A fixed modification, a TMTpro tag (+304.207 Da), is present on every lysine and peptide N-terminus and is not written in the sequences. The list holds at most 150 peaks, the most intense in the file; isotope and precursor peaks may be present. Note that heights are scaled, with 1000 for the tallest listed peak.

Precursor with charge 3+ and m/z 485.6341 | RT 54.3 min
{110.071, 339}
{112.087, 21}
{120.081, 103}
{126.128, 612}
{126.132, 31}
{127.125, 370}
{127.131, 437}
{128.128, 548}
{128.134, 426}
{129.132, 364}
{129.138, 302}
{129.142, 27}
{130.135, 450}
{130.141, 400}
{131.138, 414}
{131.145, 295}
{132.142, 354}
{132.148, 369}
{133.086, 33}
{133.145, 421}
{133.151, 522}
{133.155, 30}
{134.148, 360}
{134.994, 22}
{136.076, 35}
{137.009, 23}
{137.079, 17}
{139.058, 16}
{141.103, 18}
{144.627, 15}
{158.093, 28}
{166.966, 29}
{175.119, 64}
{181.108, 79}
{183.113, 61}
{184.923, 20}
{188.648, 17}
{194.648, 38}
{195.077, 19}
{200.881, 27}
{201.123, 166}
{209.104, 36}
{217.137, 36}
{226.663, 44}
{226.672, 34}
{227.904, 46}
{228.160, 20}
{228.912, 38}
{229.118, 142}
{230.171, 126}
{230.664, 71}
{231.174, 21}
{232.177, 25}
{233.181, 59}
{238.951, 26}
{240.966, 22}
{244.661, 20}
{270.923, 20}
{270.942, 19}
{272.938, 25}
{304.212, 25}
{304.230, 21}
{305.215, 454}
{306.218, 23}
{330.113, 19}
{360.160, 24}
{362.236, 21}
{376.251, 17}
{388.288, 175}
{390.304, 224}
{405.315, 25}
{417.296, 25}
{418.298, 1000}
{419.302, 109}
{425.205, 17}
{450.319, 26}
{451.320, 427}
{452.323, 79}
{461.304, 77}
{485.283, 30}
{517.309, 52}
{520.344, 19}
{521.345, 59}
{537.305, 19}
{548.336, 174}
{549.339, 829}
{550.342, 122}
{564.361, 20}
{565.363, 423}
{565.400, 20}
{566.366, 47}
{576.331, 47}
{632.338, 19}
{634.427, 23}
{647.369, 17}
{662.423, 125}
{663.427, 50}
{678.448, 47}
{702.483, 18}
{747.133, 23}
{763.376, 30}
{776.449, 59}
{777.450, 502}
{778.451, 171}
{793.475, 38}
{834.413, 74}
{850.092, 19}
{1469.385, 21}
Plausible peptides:
  LMLDLNK (99%)
Mods: only the fixed ones; Molecular formula: C53[13C]14H117N11[15N]4O17S; Monoisotopic mass: 1453.8824 Da; Error: -1.3 ppm; Matched intensity: 82%; Bonds covered: 6 of 6; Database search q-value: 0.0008; Protein match: Trifunctional enzyme subunit beta, mitochondrial (HADHB, P55084); Measured neutral mass: 1453.880 Da; Residues the ladder does not order: none
Annotated peaks: 418.298 (b1), 549.339 (b2), 126.128 (reporter), 128.128 (reporter), 133.151 (reporter), 777.450 (b4), 305.215 (intact tag), 130.135 (reporter), 127.131 (reporter), 451.320 (y1), 128.134 (reporter), 565.363 (y2), 133.145 (reporter), 131.138 (reporter), 130.141 (reporter), 127.125 (reporter), 132.148 (reporter), 129.132 (reporter), 134.148 (reporter), 132.142 (reporter), 129.138 (reporter), 131.145 (reporter), 390.304 (a1), 548.336 (y2-NH3), 778.451 (b4 isotope), 201.123 (internal LD-CO), 229.118 (internal LD), 662.423 (b3), 550.342 (b2 isotope), 419.302 (b1 isotope), 452.323 (y1 isotope), 776.449 (y4-NH3), 521.345 (a2), 663.427 (b3 isotope), 566.366 (y2 isotope), 678.448 (y3), 793.475 (y4), 126.132 (reporter), 133.155 (reporter), 129.142 (reporter), 360.160 (internal MLD), 634.427 (a3), 306.218 (intact tag isotope)

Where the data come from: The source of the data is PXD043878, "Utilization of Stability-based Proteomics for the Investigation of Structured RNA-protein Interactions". Biological source: Homo sapiens. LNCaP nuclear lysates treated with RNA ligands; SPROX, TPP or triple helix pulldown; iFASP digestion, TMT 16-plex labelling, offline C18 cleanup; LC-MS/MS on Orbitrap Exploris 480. The sample: strain: LNCaP; material: nuclear lysate. The sample was digested using trypsin. The measurements used Orbitrap Exploris 480 as the mass spectrometer and HCD for fragmentation.